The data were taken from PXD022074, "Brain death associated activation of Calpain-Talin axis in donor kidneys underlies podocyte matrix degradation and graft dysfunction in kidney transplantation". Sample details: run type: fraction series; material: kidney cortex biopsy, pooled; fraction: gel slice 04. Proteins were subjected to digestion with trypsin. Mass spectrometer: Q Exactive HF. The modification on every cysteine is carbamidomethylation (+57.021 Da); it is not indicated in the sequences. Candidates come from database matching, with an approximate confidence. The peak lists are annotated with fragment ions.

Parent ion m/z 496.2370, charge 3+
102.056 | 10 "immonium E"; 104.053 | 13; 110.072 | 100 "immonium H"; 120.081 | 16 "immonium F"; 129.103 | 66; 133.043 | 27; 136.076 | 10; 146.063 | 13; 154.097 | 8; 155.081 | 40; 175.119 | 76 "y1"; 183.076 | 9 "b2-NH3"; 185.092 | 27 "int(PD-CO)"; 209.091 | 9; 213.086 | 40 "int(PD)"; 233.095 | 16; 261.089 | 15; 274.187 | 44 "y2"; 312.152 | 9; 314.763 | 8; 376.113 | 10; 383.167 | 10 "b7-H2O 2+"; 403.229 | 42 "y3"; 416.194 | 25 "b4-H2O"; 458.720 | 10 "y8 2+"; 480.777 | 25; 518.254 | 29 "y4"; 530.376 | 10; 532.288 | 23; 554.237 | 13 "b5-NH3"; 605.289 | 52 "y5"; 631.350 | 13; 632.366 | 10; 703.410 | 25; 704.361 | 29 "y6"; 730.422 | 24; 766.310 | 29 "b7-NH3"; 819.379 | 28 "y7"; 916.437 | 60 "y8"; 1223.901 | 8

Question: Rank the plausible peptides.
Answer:
1. QASFHPDVSDEVR (prob. 99%)